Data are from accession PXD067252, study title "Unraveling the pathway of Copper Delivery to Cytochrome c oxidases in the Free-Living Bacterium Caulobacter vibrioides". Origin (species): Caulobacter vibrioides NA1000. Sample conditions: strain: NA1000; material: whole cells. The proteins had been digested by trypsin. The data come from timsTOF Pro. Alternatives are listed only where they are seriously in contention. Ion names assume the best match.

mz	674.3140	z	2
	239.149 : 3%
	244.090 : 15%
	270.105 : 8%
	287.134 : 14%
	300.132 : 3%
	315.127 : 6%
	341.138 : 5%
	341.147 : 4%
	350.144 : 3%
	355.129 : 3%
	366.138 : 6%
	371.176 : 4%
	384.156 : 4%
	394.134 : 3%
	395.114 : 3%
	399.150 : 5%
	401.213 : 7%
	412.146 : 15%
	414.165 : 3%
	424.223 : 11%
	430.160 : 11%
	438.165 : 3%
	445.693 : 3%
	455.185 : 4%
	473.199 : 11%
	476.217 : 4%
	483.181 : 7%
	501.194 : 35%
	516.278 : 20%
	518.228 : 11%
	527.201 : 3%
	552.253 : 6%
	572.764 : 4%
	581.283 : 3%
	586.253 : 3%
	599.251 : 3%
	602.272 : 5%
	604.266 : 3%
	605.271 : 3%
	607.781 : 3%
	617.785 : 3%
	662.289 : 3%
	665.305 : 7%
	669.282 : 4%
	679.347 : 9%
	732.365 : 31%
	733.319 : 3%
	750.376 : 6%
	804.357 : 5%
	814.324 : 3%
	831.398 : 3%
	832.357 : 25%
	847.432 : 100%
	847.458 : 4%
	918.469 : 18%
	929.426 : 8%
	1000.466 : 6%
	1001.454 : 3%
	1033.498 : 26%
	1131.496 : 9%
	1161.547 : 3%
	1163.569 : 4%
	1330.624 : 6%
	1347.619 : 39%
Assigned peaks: 516.278 y5, 679.347 y6 +Y, 750.376 y7 +A, 847.432 y8 +P, 424.223 y8(2+), 918.469 y9 +A, 1033.498 y10 +D, 1161.547 y12 +GA, 581.283 y12(2+), 244.090 b3 +GEG, 315.127 b4 +A, 430.160 b5 +D, 501.194 b6 +A, 669.282 b8 +PA, 832.357 b9 +Y, 732.365 y7-18, 572.764 y12-17(2+), 412.146 b5-18, 483.181 b6-18, 814.324 b9-18, 607.781 b13-18(2+), 287.134 a4, 473.199 a6, 804.357 a9, 665.305 p-18(2+), 1347.619 p, 401.213 int GSQK, 476.217 int PAYGS
Match: GEGADAPAYGSQKP (near certain)
Modifications: none
Chemical formula: C57H86N16O22
Monoisotopic mass: 1346.6103 Da
Error: +2.4 ppm
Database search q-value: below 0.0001
Stretches of unproven order: G1-E2, G10-P14